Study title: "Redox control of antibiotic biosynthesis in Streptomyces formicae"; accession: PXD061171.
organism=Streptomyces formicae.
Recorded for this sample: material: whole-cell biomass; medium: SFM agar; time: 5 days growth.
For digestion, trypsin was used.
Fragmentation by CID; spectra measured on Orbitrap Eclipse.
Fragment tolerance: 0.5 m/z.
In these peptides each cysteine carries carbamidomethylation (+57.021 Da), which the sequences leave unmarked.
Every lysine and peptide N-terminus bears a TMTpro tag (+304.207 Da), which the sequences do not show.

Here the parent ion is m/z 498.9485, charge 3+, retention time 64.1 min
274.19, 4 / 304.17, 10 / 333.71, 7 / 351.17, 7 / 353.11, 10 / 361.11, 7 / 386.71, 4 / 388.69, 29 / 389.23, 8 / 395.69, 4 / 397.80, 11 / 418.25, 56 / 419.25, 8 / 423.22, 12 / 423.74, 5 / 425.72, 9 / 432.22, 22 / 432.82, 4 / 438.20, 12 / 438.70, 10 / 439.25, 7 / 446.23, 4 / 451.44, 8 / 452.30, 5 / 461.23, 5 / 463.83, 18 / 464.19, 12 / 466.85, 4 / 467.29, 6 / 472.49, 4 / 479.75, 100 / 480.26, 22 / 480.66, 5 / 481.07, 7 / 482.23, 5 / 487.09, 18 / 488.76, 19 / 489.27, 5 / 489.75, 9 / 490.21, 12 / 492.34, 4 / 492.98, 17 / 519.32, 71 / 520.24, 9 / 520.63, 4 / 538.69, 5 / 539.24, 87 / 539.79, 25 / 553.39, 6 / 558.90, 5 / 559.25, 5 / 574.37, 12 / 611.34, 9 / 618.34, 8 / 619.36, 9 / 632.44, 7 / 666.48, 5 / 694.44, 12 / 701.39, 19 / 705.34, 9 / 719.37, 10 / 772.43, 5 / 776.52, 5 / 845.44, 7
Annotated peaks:
  274.19 y2 +VR
  361.11 y3 +S
  418.25 y4 +G
  519.32 y5 +T
  632.44 y6 +I
  719.37 y7 +S
  395.69 y8^2+ +A
  461.23 y9^2+ +M
  574.37 b3 +TPA
  705.34 b4 +M
  776.52 b5 +A
  432.22 b6^2+ +S
  488.76 b7^2+ +I
  539.24 b8^2+ +T
  611.34 b10^2+ +GS
  479.75 b7-18^2+
  492.98 parent-18^3+
  419.25 y4 iso1
  520.24 y5 iso1
Sequence: TPAMASITGSVR, probability 99%
Modifications: only the fixed ones; Chemical formula: C57[13C]7H112N16[15N]2O20S; Monoisotopic mass: 1493.8197 Da; Precursor error: +2.7 ppm; Share of listed intensity explained: 53%; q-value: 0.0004